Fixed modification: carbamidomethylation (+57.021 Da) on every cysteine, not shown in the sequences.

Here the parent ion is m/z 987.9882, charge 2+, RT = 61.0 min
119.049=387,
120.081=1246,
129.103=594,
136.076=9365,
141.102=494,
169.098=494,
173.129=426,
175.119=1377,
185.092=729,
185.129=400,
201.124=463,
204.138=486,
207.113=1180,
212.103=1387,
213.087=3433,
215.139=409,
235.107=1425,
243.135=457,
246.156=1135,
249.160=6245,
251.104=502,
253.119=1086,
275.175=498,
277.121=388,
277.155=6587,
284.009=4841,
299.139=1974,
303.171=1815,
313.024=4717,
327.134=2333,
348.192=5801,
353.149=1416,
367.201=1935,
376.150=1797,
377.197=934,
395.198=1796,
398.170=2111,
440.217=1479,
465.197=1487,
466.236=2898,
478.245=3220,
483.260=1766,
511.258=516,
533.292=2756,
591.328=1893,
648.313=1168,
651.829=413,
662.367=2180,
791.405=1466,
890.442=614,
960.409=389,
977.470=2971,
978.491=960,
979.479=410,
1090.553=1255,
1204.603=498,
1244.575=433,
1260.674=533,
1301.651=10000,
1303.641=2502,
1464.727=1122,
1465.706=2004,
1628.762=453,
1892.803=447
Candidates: {"YLAYYPNLSLEDMLNR": "firm"}
Modifications: none
Molecular formula: C90H135N21O27S
Precursor error: +3.1 ppm
Intensity explained: 55%
Bonds covered: 11 of 15
From protein: Ribokinase (RBKS, Q9H477)
Protein positions: 278-293
Fragment ions:
1301.65  y_11
136.08  Y immonium
277.16  b_2
249.16  a_2
348.19  b_3
977.47  y_8
533.29  y_4
327.13  internal YY
398.17  internal AYY
299.14  internal YY-CO
483.26  a_4
235.11  internal AY
212.10  internal PN
175.12  y_1
1090.55  y_9
207.11  internal AY-CO
648.31  y_5
1464.73  y_12
890.44  y_7
511.26  b_4
1204.60  y_10
201.12  internal LS
243.14  internal LE
173.13  internal LS-CO
979.48  parent-NH3^2
215.14  internal LE-CO
185.13  internal LA

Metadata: The specimen is from Homo sapiens. Spectra were acquired by HCD fragmentation.